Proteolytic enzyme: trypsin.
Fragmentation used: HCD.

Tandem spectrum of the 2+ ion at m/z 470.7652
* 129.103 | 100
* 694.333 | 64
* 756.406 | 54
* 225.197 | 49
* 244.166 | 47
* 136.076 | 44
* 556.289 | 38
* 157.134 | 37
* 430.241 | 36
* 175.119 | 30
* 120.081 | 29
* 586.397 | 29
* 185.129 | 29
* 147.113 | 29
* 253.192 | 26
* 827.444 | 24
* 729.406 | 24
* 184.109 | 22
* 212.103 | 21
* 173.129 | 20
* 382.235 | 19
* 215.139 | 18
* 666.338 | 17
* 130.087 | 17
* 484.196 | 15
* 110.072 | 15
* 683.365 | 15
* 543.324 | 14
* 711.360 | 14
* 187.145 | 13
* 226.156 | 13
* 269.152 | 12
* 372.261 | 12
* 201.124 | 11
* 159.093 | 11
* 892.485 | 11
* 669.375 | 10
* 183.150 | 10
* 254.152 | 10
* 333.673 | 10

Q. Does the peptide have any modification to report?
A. No modifications to list.

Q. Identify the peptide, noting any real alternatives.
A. LASIYAFR
Chance of being right: 99%
Competing matches: none in contention

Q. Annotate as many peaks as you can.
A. 120.081 = immonium F, 136.076 = immonium Y, 157.134 = a_2, 175.119 = y_1, 185.129 = b_2, 244.166 = a_3, 254.152 = b_3-H2O, 556.289 = y_4, 669.375 = y_5, 756.406 = y_6, 827.444 = y_7